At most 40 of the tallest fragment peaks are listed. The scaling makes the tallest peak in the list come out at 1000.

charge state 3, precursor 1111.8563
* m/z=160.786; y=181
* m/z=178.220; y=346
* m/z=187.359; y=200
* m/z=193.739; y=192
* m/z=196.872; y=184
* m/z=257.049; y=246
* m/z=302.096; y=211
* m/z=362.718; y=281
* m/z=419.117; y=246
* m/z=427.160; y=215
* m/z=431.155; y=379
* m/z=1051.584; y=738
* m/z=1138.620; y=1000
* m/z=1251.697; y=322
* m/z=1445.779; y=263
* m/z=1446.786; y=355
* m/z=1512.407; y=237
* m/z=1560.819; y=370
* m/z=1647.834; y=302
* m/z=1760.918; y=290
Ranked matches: {"EGFDMDGIGEDLFFLSN(deam)GHISPVFYSVLAR": "60%"}
Precursor neutral mass: 3332.547 Da
What each peak is: [(302.10, "int(GED)"), (419.12, "int(DMDG)"), (431.16, "b4-H2O+"), (1051.58, "y9+"), (1138.62, "y10+"), (1251.70, "y11+"), (1445.78, "y13+"), (1446.79, "y13+ isotope"), (1647.83, "y15+"), (1760.92, "y16+")]

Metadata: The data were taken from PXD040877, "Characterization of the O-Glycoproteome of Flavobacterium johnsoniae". Organism(s): Flavobacterium johnsoniae UW101. The sample: strain: UW101; material: soluble fraction; extract: SDS-PAGE gel bands, trypsin digest. Digest: trypsin. The measurements were made on Orbitrap Fusion Lumos.